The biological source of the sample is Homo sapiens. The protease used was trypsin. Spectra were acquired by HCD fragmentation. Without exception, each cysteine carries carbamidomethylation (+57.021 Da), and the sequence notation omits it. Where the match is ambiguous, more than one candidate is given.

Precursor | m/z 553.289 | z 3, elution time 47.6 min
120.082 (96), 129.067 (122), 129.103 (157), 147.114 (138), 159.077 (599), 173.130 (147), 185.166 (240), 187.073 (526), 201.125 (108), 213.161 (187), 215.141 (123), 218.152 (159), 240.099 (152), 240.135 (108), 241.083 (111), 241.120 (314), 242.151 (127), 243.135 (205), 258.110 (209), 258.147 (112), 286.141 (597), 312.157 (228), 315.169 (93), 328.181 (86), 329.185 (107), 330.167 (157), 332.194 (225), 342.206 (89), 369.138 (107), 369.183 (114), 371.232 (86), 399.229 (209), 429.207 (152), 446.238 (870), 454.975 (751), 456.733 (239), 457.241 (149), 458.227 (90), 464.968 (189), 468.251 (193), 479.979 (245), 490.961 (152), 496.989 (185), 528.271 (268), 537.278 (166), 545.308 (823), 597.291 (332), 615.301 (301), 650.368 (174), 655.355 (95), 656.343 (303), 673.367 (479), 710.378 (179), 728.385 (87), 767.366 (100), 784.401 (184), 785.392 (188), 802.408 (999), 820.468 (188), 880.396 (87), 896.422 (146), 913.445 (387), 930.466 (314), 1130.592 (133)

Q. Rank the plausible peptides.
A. N[Deamidated]AVIESLQEQVNNAK
Probability: 0.99

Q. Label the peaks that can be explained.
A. y1 (147.114); y2 (218.152); y3 (332.194); y4 (446.238); y5 (545.308); y6 (673.367); y7 (802.408); y8 (930.466); y10 (1130.592); b2 (187.073); b3 (286.141); b4 (399.229); b5 (528.271); b6 (615.301); b7 (728.385); y1-18 (129.103); y2-17 (201.125); y3-17 (315.169); y4-17 (429.207); y6-17 (656.343); y7-18 (784.401); y7-17 (785.392); y8-17 (913.445); y8-18(2+) (456.733); b6-18 (597.291); b7-18 (710.378); a2 (159.077); a3 (258.147); a4 (371.232); internal-VI-28 (185.166); internal-VI (213.161); internal-IE-28 (215.141); internal-QE-18 (240.099); internal-LQ (242.151); internal-IE (243.135); internal-QE (258.110); internal-IES-18 (312.157); internal-SLQ (329.185); internal-IES (330.167); internal-VIE (342.206); internal-ESLQ (458.227)

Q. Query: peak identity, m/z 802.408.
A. For m/z 802.408, the assignment is y7: the last 7 residues (EQVNNAK), charge 1+.

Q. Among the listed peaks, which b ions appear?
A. b2, b3, b4, b5, b6 and b7.

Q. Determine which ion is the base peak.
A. Peak at m/z 802.408, assigned y7: the last 7 residues (EQVNNAK), charge 1+.

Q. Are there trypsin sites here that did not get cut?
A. None were missed.